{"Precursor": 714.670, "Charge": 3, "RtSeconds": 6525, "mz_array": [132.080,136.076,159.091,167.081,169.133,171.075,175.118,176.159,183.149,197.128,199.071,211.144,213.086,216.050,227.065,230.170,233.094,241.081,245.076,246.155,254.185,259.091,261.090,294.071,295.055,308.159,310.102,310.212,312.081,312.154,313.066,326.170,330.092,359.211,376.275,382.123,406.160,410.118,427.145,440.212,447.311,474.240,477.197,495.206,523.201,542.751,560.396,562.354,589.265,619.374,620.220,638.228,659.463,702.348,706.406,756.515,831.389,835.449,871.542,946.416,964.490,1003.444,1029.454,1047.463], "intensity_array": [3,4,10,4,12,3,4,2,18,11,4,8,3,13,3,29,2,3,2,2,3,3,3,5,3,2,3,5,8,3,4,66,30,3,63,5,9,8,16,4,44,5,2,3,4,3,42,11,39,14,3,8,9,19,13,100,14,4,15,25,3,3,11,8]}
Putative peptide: (+229.16)-EDDIEDTMEESGWK(+229.16) (99%)
Elemental formula: C85[13C]8H142N18[15N]2O35S | Monoisotopic mass: 2140.9876 Da | Explained intensity: 34% | Bonds covered: 13 of 13 | Source protein: Transmembrane 9 superfamily member 4 (TM9SF4, Q92544) | Neutral mass: 2140.988 Da
Peak annotations:
159.091  Imm-W
230.170  tag ion
359.211  b1
376.275  y1
474.240  b2
562.354  y2
589.265  b3
619.374  y3
702.348  b4
706.406  y4
831.389  b5
835.449  y5
946.416  b6
964.490  y6
1029.454  b7-H2O
1047.463  b7

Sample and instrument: The sample derives from Homo sapiens. Sample details: strain: KKU-213; material: biliary tract cancer cells; extract: whole proteome. enzyme=trypsin. Mass spectrometer: Q Exactive.